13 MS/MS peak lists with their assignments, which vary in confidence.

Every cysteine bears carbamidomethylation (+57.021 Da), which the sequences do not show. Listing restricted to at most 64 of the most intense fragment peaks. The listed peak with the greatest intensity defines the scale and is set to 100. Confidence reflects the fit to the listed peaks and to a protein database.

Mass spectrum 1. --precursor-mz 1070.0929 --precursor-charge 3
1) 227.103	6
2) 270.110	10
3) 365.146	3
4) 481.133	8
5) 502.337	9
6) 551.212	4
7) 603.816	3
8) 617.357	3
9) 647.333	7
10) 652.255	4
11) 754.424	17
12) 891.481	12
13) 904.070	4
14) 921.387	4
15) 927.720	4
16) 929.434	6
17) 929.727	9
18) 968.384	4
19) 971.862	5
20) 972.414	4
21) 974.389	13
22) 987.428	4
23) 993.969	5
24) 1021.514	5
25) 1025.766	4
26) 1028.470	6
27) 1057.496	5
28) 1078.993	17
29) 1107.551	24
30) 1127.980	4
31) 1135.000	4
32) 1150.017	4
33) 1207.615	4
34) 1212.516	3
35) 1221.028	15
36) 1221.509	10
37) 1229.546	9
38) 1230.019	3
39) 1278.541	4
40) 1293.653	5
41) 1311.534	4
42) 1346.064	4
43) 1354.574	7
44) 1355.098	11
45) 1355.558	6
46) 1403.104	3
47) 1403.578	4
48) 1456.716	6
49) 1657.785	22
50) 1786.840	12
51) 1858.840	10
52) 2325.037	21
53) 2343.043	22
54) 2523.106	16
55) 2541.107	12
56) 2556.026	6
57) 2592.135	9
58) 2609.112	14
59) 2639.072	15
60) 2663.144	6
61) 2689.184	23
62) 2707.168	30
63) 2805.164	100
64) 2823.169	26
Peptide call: GTEPS(ph)TDGETS(ph)EAESNYSVSEHHDTILR (confidence 0.50); or GT(ph)EPSTDGETS(ph)EAESNYSVSEHHDTILR (confidence 0.30); or GTEPST(ph)DGETS(ph)EAESNYSVSEHHDTILR (confidence 0.15)
Positional isomers that this scan does not fully resolve.
Assigned peaks (top candidate): 227.103 is int(EP) | 270.110 is b3-H2O | 365.146 is int(SNY) | 481.133 is int(PS(ph)TD) | 502.337 is y4 | 603.816 is y10 2+ | 617.357 is y5 | 647.333 is y11 2+ | 754.424 is y6 | 891.481 is y7 | 929.434 is y16 2+ | 974.389 is y25 3+ | 993.969 is y17 2+ | 1028.470 is y18-H3PO4 2+ | 1078.993 is y19-H3PO4 2+ | 1107.551 is y9 | 1127.980 is y19 2+ | 1212.516 is y21-NH3 2+ | 1221.028 is y21 2+ | 1229.546 is y22-H3PO4 2+ | 1278.541 is y22 2+ | 1293.653 is y11 | 1456.716 is y12 | 1657.785 is y14 | 1786.840 is y15 | 2343.043 is y21-H3PO4 | 2556.026 is y22 | 2639.072 is y23-H2O | 2823.169 is y25-H3PO4

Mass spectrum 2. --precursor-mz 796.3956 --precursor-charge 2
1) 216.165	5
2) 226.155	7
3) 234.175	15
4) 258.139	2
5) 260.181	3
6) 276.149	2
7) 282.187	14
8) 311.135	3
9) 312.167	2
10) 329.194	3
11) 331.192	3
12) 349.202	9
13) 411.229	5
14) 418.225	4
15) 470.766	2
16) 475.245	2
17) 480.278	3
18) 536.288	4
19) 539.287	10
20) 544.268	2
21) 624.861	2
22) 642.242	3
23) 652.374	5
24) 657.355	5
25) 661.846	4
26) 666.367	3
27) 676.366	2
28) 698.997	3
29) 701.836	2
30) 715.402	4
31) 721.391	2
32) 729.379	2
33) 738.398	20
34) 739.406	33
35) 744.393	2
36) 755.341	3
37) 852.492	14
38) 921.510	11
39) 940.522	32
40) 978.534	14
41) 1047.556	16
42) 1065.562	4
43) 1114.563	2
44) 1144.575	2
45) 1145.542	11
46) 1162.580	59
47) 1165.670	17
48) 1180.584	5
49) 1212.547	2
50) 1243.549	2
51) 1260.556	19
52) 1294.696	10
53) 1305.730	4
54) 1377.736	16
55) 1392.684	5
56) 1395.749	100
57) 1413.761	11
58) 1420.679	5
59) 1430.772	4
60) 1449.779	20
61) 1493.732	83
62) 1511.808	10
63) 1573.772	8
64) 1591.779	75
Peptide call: SGTT(ph)PKPVINSTPGR (confidence 0.55); or S(ph)GTTPKPVINSTPGR (confidence 0.30)
Positional isomers that this scan does not fully resolve.
Assigned peaks (top candidate): 312.167 is y3-NH3 | 329.194 is y3 | 470.766 is y9 2+ | 624.861 is y12-H3PO4 2+ | 940.522 is y9 | 1165.670 is y11 | 1591.779 is parent

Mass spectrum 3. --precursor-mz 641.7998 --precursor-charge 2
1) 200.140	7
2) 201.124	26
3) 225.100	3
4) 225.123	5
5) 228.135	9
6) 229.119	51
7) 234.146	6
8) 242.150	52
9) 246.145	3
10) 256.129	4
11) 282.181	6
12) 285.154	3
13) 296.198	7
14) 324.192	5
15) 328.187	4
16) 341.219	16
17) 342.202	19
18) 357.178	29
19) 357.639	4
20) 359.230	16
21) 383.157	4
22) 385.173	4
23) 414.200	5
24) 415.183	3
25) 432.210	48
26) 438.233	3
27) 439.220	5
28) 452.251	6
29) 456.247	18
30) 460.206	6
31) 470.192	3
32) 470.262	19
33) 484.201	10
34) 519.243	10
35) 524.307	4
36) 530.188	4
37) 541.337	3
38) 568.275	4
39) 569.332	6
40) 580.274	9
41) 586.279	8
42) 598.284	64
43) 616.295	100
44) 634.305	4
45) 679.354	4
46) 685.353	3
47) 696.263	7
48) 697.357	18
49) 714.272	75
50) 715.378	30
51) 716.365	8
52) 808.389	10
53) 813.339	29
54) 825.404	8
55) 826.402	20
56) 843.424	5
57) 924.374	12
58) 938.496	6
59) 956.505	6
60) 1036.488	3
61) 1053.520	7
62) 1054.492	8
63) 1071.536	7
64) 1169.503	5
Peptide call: IDLQVPSS(ph)ESK (confidence 0.80); or IDLQVPSSES(ph)K (confidence 0.15)
Positional isomers that this scan does not fully resolve.
Assigned peaks (top candidate): 200.140 is int(QV-CO) | 201.124 is a2 | 228.135 is int(QV) | 229.119 is b2 | 234.146 is y2 | 242.150 is int(LQ) | 324.192 is b3-H2O | 341.219 is int(LQV) | 342.202 is b3 | 357.178 is int(DLQ) | 357.639 is y6 2+ | 432.210 is y4-H3PO4 | 452.251 is b4-H2O | 456.247 is int(DLQV) | 470.262 is b4 | 519.243 is y5-H3PO4 | 530.188 is y4 | 541.337 is a5 | 569.332 is b5 | 616.295 is y6-H3PO4 | 696.263 is y6-H2O | 714.272 is y6 | 813.339 is y7 | 843.424 is y8-H3PO4 | 924.374 is y8-NH3 | 956.505 is y9-H3PO4 | 1054.492 is y9 | 1071.536 is y10-H3PO4 | 1169.503 is y10

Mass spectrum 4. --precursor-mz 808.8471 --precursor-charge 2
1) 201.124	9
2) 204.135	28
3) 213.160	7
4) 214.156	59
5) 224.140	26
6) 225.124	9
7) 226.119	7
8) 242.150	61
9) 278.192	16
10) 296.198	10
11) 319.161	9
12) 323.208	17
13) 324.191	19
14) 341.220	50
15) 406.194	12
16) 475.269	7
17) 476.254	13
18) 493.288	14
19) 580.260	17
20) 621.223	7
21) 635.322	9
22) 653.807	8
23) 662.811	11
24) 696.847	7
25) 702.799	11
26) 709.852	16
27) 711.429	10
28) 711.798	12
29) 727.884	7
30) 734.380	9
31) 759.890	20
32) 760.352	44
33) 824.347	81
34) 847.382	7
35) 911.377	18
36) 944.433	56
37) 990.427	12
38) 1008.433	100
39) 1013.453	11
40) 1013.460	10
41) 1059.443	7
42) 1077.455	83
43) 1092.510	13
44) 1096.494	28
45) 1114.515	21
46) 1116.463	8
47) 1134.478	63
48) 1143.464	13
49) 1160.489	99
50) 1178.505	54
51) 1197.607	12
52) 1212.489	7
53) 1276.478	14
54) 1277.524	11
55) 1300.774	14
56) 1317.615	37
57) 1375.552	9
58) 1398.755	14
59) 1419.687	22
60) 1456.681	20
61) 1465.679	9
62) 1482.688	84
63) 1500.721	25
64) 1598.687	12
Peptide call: QLVTS(ph)PSPM(ox)SSSDGK (confidence 0.98)
Assigned peaks: 201.124 is int(VT) | 204.135 is y2 | 213.160 is int(LV) | 214.156 is a2 | 224.140 is b2-H2O | 225.124 is b2-NH3 | 242.150 is b2 | 319.161 is y3 | 323.208 is b3-H2O | 324.191 is b3-NH3 | 341.220 is b3 | 406.194 is y4 | 580.260 is y6 | 621.223 is int(PM(ox)SSSD) | 760.352 is y8-CH4SO | 824.347 is y8 | 847.382 is y9-CH4SO | 911.377 is y9 | 944.433 is y10-CH4SO | 990.427 is y10-H2O | 1008.433 is y10 | 1077.455 is y11-H3PO4 | 1178.505 is y12-H3PO4 | 1276.478 is y12 | 1375.552 is y13

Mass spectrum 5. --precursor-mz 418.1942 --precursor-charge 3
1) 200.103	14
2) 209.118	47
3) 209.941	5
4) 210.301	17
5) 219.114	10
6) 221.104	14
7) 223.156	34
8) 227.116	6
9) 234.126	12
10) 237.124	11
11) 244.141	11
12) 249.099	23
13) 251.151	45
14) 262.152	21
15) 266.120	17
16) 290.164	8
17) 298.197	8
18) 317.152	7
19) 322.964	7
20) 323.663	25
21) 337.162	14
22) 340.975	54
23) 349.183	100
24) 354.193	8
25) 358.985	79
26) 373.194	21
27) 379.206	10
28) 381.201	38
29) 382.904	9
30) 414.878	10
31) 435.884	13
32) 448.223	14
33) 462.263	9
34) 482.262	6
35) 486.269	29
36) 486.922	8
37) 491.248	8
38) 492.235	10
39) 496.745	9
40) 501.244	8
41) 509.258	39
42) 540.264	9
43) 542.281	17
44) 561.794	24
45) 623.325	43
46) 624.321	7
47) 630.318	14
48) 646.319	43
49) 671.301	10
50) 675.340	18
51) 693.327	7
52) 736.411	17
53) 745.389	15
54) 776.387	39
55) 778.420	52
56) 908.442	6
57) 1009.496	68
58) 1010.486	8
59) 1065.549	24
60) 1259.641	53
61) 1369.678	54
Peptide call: AGIHTSGS(ph)LSSR (confidence 0.70); or AGIHTS(ph)GSLSSR (confidence 0.25)
Positional isomers that this scan does not fully resolve.
Assigned peaks (top candidate): 244.141 is y2-H2O | 262.152 is y2 | 349.183 is y3 | 379.206 is b4 | 462.263 is y4 | 542.281 is y11-H3PO4 2+ | 624.321 is b7 | 675.340 is y7-H3PO4 | 693.327 is b8-H3PO4 | 776.387 is y8-H3PO4

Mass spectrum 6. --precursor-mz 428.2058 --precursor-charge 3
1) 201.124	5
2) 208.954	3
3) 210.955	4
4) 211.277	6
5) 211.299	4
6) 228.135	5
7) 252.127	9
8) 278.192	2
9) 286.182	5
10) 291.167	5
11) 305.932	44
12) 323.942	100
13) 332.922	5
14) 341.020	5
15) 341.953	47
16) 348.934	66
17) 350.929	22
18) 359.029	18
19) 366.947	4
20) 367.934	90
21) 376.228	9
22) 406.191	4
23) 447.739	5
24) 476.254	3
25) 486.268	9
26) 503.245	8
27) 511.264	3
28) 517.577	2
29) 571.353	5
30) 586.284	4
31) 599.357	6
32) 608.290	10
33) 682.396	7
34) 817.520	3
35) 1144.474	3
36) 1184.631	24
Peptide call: LRESLT(ph)PDGSK (confidence 0.90)
Assigned peaks: 252.127 is y5 2+ | 291.167 is y3 | 406.191 is y4 | 447.739 is b8-H3PO4 2+ | 476.254 is b9-H3PO4 2+ | 486.268 is b4 | 503.245 is y5 | 571.353 is a5 | 586.284 is y6-H3PO4 | 599.357 is b5 | 682.396 is b6-H3PO4

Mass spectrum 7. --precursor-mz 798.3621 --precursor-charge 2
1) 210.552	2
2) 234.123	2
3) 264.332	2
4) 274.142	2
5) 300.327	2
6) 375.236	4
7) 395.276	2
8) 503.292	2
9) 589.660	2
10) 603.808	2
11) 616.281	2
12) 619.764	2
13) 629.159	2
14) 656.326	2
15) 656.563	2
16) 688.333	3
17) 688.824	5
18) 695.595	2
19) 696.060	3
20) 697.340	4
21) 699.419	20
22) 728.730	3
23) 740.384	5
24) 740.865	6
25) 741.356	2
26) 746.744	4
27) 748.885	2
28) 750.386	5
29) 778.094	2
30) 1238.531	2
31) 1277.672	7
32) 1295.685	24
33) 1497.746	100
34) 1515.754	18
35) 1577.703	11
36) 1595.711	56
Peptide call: SDQRENS(ph)PVQSIR (confidence 0.90)
Assigned peaks: 375.236 is y3 | 503.292 is y4 | 616.281 is b5 | 688.333 is y11-H2O 2+ | 688.824 is y11-NH3 2+ | 697.340 is y11 2+ | 699.419 is y6 | 1295.685 is y11-H3PO4

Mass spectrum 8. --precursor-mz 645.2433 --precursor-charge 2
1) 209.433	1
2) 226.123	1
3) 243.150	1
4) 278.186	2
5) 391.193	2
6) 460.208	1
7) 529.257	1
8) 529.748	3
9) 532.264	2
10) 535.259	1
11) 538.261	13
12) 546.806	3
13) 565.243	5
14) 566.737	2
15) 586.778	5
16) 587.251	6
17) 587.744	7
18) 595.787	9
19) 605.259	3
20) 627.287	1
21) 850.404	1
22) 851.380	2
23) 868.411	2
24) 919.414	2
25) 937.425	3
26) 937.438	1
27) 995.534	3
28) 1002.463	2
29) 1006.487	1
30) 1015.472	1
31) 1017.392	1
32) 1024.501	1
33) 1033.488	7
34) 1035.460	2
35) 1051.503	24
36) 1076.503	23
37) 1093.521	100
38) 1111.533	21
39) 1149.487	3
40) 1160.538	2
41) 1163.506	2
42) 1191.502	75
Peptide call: S(ph)RSHDRS(ph)ER (confidence 0.65); or S(ph)RS(ph)HDRSER (confidence 0.20)
Positional isomers that this scan does not fully resolve.
Assigned peaks (top candidate): 391.193 is y6-H3PO4 2+ | 565.243 is b5-H3PO4 | 868.411 is y7-H3PO4 | 1017.392 is b8-H3PO4 | 1024.501 is y8-H3PO4

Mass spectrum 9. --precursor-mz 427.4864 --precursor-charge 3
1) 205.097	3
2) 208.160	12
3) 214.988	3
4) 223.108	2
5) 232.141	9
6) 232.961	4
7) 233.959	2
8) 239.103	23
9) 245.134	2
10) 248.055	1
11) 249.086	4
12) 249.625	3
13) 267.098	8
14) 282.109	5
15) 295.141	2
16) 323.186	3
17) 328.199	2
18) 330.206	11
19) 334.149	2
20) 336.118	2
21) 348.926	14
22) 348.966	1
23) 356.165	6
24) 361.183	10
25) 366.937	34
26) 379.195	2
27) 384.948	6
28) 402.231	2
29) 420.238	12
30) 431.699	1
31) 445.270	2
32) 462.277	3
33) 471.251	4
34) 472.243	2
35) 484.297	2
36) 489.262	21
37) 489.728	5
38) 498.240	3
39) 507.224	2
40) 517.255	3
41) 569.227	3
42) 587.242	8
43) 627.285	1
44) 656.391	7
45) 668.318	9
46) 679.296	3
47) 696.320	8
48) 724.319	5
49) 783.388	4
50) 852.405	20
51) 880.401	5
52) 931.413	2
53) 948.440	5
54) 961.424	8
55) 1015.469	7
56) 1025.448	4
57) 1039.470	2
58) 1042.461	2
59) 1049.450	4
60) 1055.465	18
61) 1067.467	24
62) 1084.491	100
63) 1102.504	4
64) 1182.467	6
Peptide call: S(ph)YS(ph)REHEGR (confidence 0.80); or S(ph)Y(ph)SREHEGR (confidence 0.05)
Positional isomers that this scan does not fully resolve.
Assigned peaks (top candidate): 232.141 is y2 | 249.625 is y4 2+ | 361.183 is y3 | 498.240 is y4 | 627.285 is y5 | 783.388 is y6 | 852.405 is y7-H3PO4 | 1015.469 is y8-H3PO4

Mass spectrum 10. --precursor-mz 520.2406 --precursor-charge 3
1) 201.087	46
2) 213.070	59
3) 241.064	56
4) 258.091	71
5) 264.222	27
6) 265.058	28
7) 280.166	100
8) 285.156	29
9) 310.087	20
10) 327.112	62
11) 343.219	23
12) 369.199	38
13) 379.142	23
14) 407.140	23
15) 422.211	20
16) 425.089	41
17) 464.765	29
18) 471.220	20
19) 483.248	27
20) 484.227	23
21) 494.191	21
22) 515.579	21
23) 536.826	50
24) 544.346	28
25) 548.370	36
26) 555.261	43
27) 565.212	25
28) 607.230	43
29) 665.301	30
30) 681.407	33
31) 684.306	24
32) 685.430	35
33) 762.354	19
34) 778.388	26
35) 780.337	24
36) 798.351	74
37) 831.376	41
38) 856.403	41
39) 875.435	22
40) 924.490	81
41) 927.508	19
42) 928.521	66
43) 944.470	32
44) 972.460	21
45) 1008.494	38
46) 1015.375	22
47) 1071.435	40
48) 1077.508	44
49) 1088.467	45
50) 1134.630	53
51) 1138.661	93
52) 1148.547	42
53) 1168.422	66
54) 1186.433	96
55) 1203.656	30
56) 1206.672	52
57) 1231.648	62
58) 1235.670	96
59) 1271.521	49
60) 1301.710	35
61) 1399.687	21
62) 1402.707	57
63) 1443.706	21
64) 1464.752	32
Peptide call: CPS(ph)PINEHNGLIK (confidence 0.99)
Assigned peaks: 258.091 is b2 | 285.156 is int(NGL) | 327.112 is b3-H3PO4 | 425.089 is b3 | 544.346 is y5 | 565.212 is b9 2+ | 681.407 is y6 | 780.337 is b7-H3PO4 | 924.490 is y8 | 1015.375 is b8 | 1088.467 is b10-H3PO4 | 1134.630 is y10 | 1168.422 is b10-H2O | 1186.433 is b10 | 1203.656 is y11-H3PO4

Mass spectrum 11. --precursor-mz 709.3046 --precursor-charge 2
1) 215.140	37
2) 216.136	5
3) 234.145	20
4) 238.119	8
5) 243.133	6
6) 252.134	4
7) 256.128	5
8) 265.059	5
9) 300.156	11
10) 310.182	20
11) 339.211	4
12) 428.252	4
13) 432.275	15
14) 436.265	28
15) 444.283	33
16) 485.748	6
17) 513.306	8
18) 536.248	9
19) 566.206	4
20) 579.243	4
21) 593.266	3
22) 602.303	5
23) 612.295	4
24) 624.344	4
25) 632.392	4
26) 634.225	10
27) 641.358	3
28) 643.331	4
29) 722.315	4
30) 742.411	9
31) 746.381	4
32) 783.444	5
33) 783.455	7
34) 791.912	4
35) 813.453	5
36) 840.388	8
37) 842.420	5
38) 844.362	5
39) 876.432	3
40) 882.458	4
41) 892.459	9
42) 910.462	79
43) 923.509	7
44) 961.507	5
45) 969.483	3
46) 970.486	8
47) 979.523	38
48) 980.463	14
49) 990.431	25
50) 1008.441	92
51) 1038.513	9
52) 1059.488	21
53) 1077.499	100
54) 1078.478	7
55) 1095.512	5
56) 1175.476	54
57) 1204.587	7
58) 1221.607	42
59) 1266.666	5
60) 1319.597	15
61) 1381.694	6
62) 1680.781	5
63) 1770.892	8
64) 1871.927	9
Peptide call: EIPS(ph)ATQS(ph)PISK (confidence 0.99)
Assigned peaks: 215.140 is a2 | 216.136 is y2-H2O | 234.145 is y2 | 243.133 is b2 | 444.283 is y4 | 513.306 is y5-H3PO4 | 593.266 is y5-H2O | 641.358 is y6-H3PO4 | 722.315 is y6-NH3 | 742.411 is y7-H3PO4 | 813.453 is y8-H3PO4 | 840.388 is y7 | 1077.499 is y10-H3PO4 | 1175.476 is y10

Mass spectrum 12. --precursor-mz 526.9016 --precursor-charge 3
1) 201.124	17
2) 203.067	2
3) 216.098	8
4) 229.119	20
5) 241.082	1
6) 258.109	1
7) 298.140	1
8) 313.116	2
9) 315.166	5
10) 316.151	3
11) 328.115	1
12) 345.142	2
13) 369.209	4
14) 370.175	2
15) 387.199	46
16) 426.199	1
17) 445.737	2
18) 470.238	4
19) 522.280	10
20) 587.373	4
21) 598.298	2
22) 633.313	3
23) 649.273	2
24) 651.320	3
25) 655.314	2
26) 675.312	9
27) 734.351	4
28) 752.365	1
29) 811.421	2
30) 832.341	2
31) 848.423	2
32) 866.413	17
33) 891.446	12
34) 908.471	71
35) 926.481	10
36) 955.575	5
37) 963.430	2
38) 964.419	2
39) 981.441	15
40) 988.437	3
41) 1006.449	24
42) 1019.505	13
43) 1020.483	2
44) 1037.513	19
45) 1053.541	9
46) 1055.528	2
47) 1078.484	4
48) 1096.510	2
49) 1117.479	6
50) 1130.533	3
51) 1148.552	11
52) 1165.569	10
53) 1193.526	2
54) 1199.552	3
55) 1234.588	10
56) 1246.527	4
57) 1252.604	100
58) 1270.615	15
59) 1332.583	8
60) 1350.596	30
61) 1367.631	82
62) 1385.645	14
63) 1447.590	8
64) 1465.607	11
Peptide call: LDSQEPGRQT(ph)PDR (confidence 0.99)
Assigned peaks: 201.124 is a2 | 203.067 is int(DS) | 216.098 is int(SQ) | 229.119 is b2 | 258.109 is int(QE) | 298.140 is b3-H2O | 316.151 is b3 | 345.142 is int(SQE) | 370.175 is y3-NH3 | 387.199 is y3 | 426.199 is b4-H2O | 470.238 is y4-H3PO4 | 598.298 is y5-H3PO4 | 811.421 is y7-H3PO4 | 908.471 is y8-H3PO4 | 988.437 is y8-H2O | 1006.449 is y8 | 1037.513 is y9-H3PO4 | 1117.479 is y9-H2O | 1165.569 is y10-H3PO4 | 1246.527 is y10-NH3 | 1252.604 is y11-H3PO4 | 1332.583 is y11-H2O | 1367.631 is y12-H3PO4 | 1447.590 is y12-H2O | 1465.607 is y12

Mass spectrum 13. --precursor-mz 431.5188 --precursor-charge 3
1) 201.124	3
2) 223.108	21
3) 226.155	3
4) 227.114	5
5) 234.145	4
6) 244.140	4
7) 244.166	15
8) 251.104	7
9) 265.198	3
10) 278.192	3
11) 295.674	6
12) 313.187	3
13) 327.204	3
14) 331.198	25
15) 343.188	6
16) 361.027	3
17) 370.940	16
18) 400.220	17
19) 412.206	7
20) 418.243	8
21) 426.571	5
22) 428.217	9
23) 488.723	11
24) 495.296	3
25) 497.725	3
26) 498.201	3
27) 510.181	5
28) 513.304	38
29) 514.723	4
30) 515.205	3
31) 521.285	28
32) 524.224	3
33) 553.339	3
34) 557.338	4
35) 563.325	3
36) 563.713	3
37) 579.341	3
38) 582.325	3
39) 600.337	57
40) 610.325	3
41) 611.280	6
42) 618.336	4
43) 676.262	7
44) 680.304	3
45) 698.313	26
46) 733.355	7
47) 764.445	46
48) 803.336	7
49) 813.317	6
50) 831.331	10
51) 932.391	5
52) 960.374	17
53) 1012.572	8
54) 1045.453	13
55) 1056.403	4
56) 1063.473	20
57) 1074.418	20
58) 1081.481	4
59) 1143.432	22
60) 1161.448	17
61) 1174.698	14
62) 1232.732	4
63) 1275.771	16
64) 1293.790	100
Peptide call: WRS(ph)PSHENSI (confidence 0.99)
Assigned peaks: 201.124 is y2-H2O | 343.188 is b2 | 412.206 is b3-H3PO4 | 488.723 is b8-H3PO4 2+ | 676.262 is b5-H2O | 733.355 is b6-H3PO4 | 803.336 is a6 | 813.317 is b6-H2O | 831.331 is b6 | 960.374 is b7 | 1056.403 is b8-H2O | 1063.473 is b9-H3PO4 | 1074.418 is b8 | 1143.432 is b9-H2O | 1161.448 is b9

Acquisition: Sample species: Homo sapiens. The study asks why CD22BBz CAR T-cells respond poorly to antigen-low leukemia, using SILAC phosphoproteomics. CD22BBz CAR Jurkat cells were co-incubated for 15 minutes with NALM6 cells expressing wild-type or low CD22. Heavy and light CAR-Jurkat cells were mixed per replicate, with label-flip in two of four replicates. Digestion of the proteins employed trypsin. The data come from Q Exactive HF-X. The software merged each recognised isotope cluster into one peak at charge 1.